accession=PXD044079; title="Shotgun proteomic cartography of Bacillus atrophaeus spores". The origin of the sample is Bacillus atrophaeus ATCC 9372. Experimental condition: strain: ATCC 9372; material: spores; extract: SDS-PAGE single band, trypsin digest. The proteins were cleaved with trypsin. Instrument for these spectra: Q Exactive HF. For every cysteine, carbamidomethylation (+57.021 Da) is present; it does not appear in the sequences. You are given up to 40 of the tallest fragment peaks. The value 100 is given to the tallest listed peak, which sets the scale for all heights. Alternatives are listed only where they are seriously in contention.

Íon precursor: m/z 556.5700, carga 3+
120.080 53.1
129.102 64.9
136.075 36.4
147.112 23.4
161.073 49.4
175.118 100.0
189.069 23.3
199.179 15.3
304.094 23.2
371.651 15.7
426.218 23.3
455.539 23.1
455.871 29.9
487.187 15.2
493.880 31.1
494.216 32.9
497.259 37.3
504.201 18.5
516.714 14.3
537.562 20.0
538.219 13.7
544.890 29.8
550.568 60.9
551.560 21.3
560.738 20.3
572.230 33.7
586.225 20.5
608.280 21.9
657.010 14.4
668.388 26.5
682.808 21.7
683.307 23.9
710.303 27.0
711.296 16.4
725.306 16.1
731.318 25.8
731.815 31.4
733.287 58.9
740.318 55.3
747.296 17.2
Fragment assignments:
175.118 y1+
426.218 y4+
497.259 y5+
560.738 y11++
682.808 y13++
455.539 y13+++
740.318 y14++
493.880 y14+++
537.562 y15+++
189.069 b2+
304.094 b3+
747.296 b15++
516.714 y10-NH3++
608.280 y12-H2O++
731.318 y14-H2O++
731.815 y14-NH3++
161.073 a2+
550.568 p-H2O+++
455.871 y13+++ iso1
494.216 y14+++ iso1
683.307 y13++ iso1
Proposed sequence: GMDMIALQGSEAGGHR + a calcium ion in place of two protons (+37.947 Da) (site open)
Assignment confidence: 40%